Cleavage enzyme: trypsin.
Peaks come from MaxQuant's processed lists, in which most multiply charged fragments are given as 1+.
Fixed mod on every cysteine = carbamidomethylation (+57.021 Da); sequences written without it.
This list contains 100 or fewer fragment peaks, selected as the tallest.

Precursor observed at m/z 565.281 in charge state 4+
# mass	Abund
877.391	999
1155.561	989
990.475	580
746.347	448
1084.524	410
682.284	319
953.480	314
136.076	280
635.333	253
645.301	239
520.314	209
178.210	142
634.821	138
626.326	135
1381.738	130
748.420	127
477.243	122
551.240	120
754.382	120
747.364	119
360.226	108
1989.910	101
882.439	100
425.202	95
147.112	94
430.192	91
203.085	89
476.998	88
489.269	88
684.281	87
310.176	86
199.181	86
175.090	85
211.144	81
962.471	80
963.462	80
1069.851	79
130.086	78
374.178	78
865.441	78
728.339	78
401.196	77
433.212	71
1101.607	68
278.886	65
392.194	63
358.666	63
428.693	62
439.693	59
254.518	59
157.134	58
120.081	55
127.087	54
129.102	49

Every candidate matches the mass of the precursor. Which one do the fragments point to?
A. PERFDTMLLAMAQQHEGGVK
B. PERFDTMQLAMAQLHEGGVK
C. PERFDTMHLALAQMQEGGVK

The answer is A. Matched b and y ions by option: 16 for A, 8 for B and 7 for C.

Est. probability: 99%
Fragment matches: F immonium 120.081, y1-H2O 129.102, y1-NH3 130.086, y1 147.112, int. AM-CO 175.090, int. AM 203.085, y4 360.226, b7-H2O^2 430.192, y8-NH3^2 433.212, y9^2 477.243, y5 489.269, y6 626.326, y12^2 634.821, b5 645.301, b6-H2O 728.339, b6 746.347, y7 754.382, b7 877.391, y8 882.439, y9 953.480, a8 962.471, b8 990.475, y10 1084.524, y11 1155.561, y13 1381.738